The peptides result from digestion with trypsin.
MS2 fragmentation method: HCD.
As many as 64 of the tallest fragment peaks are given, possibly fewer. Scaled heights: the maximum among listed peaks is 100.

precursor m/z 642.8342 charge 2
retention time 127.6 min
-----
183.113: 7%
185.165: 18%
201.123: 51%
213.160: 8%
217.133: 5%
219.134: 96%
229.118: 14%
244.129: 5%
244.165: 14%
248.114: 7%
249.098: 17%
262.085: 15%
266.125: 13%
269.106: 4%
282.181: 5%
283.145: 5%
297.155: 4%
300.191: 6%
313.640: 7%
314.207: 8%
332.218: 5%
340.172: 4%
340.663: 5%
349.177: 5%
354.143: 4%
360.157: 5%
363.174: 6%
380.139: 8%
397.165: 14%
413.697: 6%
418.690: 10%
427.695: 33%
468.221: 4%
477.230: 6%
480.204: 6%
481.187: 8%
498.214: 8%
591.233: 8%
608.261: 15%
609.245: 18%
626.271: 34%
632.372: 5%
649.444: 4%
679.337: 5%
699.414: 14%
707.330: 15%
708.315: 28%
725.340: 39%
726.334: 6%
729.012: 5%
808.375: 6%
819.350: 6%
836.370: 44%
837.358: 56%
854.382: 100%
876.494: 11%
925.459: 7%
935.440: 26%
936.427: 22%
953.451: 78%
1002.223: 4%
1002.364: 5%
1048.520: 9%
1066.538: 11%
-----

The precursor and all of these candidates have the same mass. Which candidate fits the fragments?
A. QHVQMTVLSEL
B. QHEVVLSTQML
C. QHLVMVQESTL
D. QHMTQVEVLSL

QHMTQVEVLSL (D).

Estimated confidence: near certain, 99%
Marked peaks: 854.382: b7; 219.134: y2; 953.451: b8; 837.358: b7-NH3; 201.123: y2-H2O; 836.370: b7-H2O; 725.340: b6; 626.271: b5; 427.695: b7(2+); 708.315: b6-NH3; 935.440: b8-H2O; 936.427: b8-NH3; 609.245: b5-NH3; 185.165: VL-CO internal; 249.098: b2-NH3; 608.261: b5-H2O; 707.330: b6-H2O; 229.118: VE internal; 397.165: b3; 266.125: b2; 1066.538: b9; 418.690: b7-H2O(2+); 1048.520: b9-H2O; 314.207: y3-H2O; 498.214: b4; 380.139: b3-NH3; 213.160: VL internal; 481.187: b4-NH3; 925.459: a8; 248.114: b2-H2O; 313.640: b5(2+); 477.230: b8(2+); 300.191: VLS internal; 480.204: b4-H2O; 363.174: b6(2+); 282.181: VLS-H2O internal; 332.218: y3; 468.221: b8-H2O(2+); 269.106: HM internal